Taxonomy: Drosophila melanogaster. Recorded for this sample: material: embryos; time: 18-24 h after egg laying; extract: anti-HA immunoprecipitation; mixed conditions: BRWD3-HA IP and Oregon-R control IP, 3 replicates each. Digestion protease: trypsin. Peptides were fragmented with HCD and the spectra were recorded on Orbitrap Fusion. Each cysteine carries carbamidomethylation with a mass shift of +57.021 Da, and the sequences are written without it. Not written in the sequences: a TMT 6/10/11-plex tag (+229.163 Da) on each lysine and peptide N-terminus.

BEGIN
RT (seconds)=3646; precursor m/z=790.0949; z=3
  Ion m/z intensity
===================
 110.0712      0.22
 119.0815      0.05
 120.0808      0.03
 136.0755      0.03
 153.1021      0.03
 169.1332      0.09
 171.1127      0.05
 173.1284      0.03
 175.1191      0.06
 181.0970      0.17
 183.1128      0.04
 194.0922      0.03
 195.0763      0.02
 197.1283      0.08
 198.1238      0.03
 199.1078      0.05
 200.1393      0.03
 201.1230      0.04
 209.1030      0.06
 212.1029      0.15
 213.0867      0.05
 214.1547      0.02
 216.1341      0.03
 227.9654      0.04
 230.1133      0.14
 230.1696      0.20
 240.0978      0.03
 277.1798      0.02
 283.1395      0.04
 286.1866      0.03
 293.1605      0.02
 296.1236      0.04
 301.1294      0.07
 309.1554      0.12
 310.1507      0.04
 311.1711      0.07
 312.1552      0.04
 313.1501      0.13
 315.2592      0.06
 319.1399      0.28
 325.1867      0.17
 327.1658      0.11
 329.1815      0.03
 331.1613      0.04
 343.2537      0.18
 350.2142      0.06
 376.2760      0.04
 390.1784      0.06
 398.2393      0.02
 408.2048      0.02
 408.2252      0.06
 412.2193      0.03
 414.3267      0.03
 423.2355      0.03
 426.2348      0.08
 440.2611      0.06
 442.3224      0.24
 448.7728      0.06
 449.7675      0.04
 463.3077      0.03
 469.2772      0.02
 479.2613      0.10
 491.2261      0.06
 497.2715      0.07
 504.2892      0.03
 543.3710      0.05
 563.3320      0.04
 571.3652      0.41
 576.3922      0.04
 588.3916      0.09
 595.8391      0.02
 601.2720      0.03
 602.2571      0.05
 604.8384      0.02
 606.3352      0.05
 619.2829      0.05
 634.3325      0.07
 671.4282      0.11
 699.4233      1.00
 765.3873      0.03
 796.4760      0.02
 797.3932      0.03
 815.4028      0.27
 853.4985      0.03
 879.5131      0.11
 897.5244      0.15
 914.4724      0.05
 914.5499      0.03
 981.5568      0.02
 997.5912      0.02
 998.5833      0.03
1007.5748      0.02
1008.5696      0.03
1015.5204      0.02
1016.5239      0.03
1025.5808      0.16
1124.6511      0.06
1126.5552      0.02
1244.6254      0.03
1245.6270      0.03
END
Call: IVEQPTQVTQTVPVQTAHY
Chance of being right: 99%
Mods: only the fixed ones | Theoretical neutral mass: 2367.2637 Da | Error: -0.4 ppm | Bonds covered: 15 of 18 | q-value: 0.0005 | Protein: Fondue, isoform B (fon, Q9VIX7) | Taxon: Drosophila melanogaster | Precursor neutral mass: 2367.263 Da | Termini: one end was not made by the enzyme | Stretches of unproven order: T9-Q10, P13-V14, H18-Y19
Peaks accounted for: 319.1399 (y2); 390.1784 (y3); 491.2261 (y4); 619.2829 (y5); 815.4028 (y7); 408.2048 (y7 2+); 914.4724 (y8); 1015.5204 (y9); 1244.6254 (y11); 343.2537 (b1); 442.3224 (b2); 571.3652 (b3); 699.4233 (b4); 796.4760 (b5); 897.5244 (b6); 1025.5808 (b7); 1124.6511 (b8); 301.1294 (y2-H2O); 601.2720 (y5-H2O); 602.2571 (y5-NH3); 797.3932 (y7-H2O); 1126.5552 (y10-NH3); 879.5131 (b6-H2O); 1007.5748 (b7-H2O); 315.2592 (a1); 414.3267 (a2); 543.3710 (a3); 671.4282 (a4); 997.5912 (a7); 169.1332 (VP-CO internal); 171.1127 (PT-CO internal); 173.1284 (VT-CO internal); 181.0970 (PT-H2O internal); 183.1128 (VT-H2O internal); 197.1283 (VP internal); 199.1078 (PT internal); 201.1230 (VT internal); 209.1030 (AH internal); 212.1029 (TQ-H2O internal); 230.1133 (TQ internal); 309.1554 (QPT-H2O internal); 310.1507 (TAH internal); 311.1711 (TQV-H2O internal); 313.1501 (TQT-H2O internal); 325.1867 (PVQ internal); 327.1658 (QPT internal); 329.1815 (TQV internal); 331.1613 (TQT internal); 426.2348 (PTQV internal); 497.2715 (PVQTA internal); 634.3325 (PVQTAH internal); 110.0712 (H immonium); 136.0755 (Y immonium); 230.1696 (whole tag); 1245.6270 (y11 isotope)